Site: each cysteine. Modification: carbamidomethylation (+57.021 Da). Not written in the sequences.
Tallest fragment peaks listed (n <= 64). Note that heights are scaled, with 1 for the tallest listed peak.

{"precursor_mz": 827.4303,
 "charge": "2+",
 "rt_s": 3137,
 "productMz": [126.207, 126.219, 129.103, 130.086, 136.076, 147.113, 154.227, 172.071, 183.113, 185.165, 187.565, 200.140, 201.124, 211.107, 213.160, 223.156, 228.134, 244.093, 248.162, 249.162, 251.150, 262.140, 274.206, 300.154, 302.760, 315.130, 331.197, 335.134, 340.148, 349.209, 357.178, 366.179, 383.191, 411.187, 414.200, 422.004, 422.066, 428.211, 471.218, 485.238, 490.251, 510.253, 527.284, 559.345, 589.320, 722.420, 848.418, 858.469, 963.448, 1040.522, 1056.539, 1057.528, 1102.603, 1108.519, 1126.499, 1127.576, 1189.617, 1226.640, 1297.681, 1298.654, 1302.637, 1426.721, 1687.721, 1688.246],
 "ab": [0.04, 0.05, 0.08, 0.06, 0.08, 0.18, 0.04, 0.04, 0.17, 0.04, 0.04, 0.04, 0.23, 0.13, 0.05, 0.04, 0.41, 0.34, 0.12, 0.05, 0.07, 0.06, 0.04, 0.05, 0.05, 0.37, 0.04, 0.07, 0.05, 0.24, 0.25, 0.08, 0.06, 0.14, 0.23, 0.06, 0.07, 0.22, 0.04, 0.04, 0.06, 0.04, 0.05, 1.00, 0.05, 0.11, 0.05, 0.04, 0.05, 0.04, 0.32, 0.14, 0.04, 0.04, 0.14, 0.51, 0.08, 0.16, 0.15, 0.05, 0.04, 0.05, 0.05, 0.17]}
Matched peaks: 147.113 y1 +K, 248.162 y2 +T, 349.209 y3 +T, 559.345 y5 +PI, 1056.539 y9, 1127.576 y10 +A, 1226.640 y11 +V, 1297.681 y12 +A, 1426.721 y13 +E, 228.134 b2 +IN, 357.178 b3 +E, 428.211 b4 +A, 527.284 b5 +V, 129.103 y1-H2O, 130.086 y1-NH3, 331.197 y3-H2O, 211.107 b2-NH3, 340.148 b3-NH3, 411.187 b4-NH3, 510.253 b5-NH3, 200.140 a2, 172.071 int(GN), 244.093 int(NE), 300.154 int(EAV), 315.130 int(NEA), 335.134 int(GNY), 414.200 int(NEAV), 136.076 imm. Y
Peptide call: INEAVAGNYYPITTK
ID confidence: firm
Chemical formula: C75H116N18O24
Calculated mass: 1652.8410 Da
Intensity explained: 69%
Backbone bonds with an ion: 9 of 14
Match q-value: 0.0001
Protein match: Alpha-mannosidase (LManII, Q8IPB7)
Position in protein: 763-777
Observed mass: 1652.846 Da
Residues the ladder does not order: I1-N2, G7-Y10, P11-I12
Another precursor seems to contribute: EVDDAYDQMVIDDK, 2+, precursor 828.36. Ions: 262.140 y2, 490.251 y4, 589.320 y5, 848.418 y7, 963.448 y8

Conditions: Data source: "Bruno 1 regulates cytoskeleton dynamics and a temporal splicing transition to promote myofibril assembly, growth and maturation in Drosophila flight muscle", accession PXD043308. The sample was sourced from Drosophila melanogaster. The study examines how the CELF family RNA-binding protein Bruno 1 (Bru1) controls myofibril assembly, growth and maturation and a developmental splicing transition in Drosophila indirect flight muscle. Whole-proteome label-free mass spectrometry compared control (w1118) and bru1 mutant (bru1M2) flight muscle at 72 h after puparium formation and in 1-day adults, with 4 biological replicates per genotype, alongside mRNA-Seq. Conditions of this sample: material: flight muscle. Proteins were subjected to digestion with trypsin. Measured on Q Exactive HF (HCD).